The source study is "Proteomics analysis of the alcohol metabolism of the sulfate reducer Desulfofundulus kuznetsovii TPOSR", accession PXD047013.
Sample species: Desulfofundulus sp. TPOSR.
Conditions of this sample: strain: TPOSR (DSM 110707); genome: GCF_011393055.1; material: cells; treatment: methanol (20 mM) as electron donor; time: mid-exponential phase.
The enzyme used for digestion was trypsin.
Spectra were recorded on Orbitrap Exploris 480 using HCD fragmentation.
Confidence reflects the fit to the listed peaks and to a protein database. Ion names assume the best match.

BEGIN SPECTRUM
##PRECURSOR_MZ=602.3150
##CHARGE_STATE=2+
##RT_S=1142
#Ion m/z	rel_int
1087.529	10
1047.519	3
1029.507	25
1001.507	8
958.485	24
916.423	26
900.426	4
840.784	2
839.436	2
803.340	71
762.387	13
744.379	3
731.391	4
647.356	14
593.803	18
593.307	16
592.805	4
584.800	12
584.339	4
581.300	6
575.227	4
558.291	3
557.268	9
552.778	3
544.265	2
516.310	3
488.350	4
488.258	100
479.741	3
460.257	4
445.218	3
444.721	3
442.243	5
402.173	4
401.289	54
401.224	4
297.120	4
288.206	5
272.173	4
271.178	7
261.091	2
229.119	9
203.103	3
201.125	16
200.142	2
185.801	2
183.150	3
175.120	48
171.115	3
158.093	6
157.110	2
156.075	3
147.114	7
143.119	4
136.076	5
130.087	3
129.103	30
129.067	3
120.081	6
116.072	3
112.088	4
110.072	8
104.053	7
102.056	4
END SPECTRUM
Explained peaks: y1+ +R (175.120), y2+ +L (288.206), y3+ +L (401.289), y5+ +MD (647.356), y6+ +D (762.387), y8++ +GR (488.258), y9++ +E (552.778), b2+ +VE (229.119), b4+ +GR (442.243), b5+ +D (557.268), b7+ +MD (803.340), b7++ (402.173), b8+ +L (916.423), b9+ +L (1029.507), y1-H2O+ (157.110), y1-NH3+ (158.093), y2-NH3+ (271.178), y6-H2O+ (744.379), y8-NH3+ (958.485), y8-NH3++ (479.741), y9-NH3+ (1087.529), y9-NH3++ (544.265), a2+ (201.125), a9+ (1001.507), precursor-H2O++ (593.307), precursor-NH3++ (593.803), imm. E (102.056), imm. M (104.053), imm. R-NH3 (112.088)
Proposed peptides:
#1 VEGRDMDLLR (0.99)
PTMs: none | Formula: C49H86N16O17S | Explained intensity: 76% | Backbone bonds with an ion: 7 of 9 | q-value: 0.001 | Observed mass: 1202.615 Da | Specificity: one end was not made by the enzyme | Order taken from the database: G3-R4, M6-D7